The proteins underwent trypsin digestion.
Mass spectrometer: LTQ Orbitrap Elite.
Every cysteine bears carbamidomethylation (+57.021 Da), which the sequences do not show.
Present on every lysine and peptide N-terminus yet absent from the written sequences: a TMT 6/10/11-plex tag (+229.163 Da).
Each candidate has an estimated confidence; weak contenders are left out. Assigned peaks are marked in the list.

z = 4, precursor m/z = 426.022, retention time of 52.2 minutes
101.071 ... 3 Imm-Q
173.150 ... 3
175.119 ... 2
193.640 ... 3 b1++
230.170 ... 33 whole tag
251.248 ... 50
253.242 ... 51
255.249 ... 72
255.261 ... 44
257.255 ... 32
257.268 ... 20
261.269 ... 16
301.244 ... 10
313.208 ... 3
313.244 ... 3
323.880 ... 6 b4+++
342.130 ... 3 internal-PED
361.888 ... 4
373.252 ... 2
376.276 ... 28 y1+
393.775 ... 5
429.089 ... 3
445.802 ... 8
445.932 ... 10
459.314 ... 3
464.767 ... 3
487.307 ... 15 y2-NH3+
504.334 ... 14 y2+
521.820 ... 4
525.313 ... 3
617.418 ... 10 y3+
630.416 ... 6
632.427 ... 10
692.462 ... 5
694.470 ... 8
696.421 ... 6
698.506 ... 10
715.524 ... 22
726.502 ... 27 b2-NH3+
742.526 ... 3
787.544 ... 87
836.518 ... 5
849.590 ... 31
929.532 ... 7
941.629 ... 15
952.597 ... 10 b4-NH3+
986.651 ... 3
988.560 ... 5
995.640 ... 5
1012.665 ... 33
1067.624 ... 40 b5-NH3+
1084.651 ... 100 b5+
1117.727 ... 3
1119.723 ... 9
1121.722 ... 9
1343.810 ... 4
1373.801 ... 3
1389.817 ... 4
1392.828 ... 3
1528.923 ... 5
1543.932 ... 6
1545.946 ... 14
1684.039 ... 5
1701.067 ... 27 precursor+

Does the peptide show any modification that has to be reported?
No, there is none to report.

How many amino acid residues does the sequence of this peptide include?
Number of residues: 8.

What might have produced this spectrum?
RKPEDLQK
Probability: 0.99
Lower-ranked matches: none found